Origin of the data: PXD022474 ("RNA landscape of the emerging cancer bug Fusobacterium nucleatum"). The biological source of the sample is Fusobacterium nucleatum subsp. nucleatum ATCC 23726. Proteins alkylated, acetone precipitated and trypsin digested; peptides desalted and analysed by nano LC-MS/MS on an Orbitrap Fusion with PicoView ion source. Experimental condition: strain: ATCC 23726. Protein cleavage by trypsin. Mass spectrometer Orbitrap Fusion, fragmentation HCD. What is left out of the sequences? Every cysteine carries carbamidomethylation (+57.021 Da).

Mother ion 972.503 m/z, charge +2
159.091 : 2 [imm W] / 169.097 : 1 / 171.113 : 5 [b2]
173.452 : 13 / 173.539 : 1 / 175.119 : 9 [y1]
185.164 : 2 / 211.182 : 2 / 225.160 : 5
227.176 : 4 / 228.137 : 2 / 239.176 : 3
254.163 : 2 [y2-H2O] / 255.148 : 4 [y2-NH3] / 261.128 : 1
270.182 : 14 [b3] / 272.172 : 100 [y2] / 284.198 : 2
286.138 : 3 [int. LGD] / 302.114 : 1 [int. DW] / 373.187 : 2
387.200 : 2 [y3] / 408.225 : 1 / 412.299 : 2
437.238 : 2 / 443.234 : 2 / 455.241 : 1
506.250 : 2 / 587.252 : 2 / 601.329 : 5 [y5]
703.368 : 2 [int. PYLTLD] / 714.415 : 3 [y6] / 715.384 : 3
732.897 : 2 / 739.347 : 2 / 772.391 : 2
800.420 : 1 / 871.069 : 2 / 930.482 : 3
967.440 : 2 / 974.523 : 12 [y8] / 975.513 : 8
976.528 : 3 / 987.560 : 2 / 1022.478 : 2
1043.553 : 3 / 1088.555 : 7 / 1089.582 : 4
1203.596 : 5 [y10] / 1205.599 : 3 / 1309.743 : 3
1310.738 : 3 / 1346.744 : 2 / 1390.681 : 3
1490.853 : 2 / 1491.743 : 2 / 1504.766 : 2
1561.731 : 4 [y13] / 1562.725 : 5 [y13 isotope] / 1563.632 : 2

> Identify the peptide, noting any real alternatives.
LGVLGDWDNPYLTLDPR [0.99]

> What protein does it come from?
Isoleucine--tRNA ligase (ileS, Q8RH47), residues 147 to 163.

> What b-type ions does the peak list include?
b2 and b3.

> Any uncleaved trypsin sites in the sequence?
None.

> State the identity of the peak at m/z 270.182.
mz=270.182; ion=b3; description=the first 3 residues (LGV), charge 1+